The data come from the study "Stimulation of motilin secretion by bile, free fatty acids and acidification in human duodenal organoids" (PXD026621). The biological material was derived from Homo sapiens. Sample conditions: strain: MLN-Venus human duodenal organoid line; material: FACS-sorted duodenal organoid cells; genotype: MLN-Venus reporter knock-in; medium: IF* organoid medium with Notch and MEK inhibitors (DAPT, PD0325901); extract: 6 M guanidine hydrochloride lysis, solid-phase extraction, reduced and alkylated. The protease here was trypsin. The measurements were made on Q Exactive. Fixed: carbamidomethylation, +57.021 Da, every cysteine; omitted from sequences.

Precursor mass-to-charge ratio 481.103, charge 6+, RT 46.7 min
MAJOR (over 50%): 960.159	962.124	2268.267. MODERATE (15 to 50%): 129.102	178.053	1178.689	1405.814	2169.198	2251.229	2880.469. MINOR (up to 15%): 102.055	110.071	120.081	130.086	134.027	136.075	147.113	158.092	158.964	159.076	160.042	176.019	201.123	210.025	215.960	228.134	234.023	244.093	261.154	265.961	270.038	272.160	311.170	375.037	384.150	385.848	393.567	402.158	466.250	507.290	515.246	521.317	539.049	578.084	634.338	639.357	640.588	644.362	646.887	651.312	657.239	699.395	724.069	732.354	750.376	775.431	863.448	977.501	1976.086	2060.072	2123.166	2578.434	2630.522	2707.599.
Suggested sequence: SAINEVVTREYTINIHKRIHGVGFK [fairly confident]
Elemental formula: C129H209N39O36; Calculated mass: 2880.5722 Da; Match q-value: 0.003; Source protein: Large ribosomal subunit protein eL31 (RPL31, P62899); Protein positions: 15-39; Neutral mass: 2880.574 Da
Ion assignments: Imm-E at 102.06, Imm-H at 110.07, Imm-F at 120.08, y1-H2O+ at 129.10, y1-NH3+ at 130.09, Imm-Y at 136.08, y1+ at 147.11, b2+ at 159.08, int. VT at 201.12, int. IN at 228.13, int. NE at 244.09, b3+ at 272.16, y10+++ at 393.57, y5+ at 507.29, b5+ at 515.25, y9++ at 521.32, y10+ at 1178.69, y12+ at 1405.81, y18+ at 2169.20, y19-NH3+ at 2251.23, y19+ at 2268.27